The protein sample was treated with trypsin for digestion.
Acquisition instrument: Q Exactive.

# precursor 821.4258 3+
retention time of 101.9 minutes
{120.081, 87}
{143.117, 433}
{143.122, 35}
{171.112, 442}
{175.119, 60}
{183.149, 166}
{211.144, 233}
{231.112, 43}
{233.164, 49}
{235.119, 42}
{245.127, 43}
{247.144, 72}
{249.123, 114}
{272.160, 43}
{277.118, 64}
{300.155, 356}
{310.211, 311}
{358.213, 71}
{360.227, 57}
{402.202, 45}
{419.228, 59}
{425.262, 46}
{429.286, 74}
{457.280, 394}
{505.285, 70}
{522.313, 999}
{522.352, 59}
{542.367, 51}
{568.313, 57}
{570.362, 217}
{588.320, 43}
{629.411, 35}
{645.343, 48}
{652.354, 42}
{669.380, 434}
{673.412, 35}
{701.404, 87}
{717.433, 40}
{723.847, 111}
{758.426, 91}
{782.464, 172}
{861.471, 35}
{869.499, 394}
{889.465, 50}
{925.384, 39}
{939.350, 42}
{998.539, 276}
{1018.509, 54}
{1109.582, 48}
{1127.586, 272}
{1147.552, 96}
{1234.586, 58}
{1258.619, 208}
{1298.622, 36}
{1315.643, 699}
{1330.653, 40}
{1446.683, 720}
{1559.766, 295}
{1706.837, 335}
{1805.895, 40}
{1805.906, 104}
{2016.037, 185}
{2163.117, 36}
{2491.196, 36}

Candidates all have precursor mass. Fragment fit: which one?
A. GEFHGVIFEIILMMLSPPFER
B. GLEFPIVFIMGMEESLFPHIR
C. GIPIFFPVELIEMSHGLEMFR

Answer: B
The b and y ion matches total 2 for A, 19 for B and 2 for C.

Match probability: 0.99
Matched peaks:
immonium F 120.081
a2 143.117
b2 171.112
y1 175.119
PI-CO internal 183.149
PI internal 211.144
PH internal 235.119
FP internal 245.127
VF internal 247.144
EF-CO internal 249.123
a3 272.160
EF internal 277.118
b3 300.155
PIV internal 310.211
FPI internal 358.213
IVF internal 360.227
y3 425.262
FPIV internal 457.280
y4-NH3 505.285
y4 522.313
PIVFI internal 570.362
y5-NH3 652.354
y5 669.380
PIVFIM internal 701.404
y12++ 723.847
y6 782.464
y7 869.499
y8 998.539
y9 1127.586
y10 1258.619
y11-NH3 1298.622
y11 1315.643
y12 1446.683
y13 1559.766
y14 1706.837
y15 1805.906
y17 2016.037
y18 2163.117